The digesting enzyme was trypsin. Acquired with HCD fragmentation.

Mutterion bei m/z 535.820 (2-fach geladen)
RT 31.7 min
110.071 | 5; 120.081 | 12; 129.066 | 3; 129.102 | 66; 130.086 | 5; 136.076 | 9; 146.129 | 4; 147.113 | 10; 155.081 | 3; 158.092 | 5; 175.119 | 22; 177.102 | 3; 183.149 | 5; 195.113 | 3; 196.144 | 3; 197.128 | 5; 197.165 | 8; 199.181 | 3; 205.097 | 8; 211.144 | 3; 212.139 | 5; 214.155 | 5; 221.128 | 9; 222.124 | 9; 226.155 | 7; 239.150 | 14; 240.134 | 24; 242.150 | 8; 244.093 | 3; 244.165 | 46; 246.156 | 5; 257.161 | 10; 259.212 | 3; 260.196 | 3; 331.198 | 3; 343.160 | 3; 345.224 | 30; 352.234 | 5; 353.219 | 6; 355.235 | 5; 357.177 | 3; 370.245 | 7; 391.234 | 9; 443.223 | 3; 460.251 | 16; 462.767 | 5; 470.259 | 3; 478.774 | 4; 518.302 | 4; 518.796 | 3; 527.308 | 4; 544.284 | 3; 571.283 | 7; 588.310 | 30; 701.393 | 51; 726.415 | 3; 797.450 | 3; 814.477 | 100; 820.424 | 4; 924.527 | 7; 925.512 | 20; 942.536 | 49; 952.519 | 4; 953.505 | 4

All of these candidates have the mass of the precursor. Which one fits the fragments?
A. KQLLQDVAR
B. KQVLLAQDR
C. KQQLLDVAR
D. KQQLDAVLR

A, namely KQLLQDVAR.

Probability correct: 99%
Fragment matches: 814.48 y7, 701.39 y6, 942.54 y8, 345.22 y3, 588.31 y5, 240.13 b2-NH3, 175.12 y1, 925.51 y8-NH3, 460.25 y4, 239.15 b2-H2O, 257.16 b2, 242.15 internal QL, 370.25 b3, 571.28 y5-NH3, 924.53 y8-H2O, 353.22 b3-NH3, 352.23 b3-H2O, 246.16 y2, 462.77 y8-H2O++, 355.24 internal QLL, 214.16 internal QL-CO, 158.09 y1-NH3, 527.31 precursor-NH3++, 244.09 internal QD, 357.18 internal LQD, 726.42 b6, 470.26 internal LLQD, 343.16 internal QDV, 443.22 y4-NH3, 797.45 y7-NH3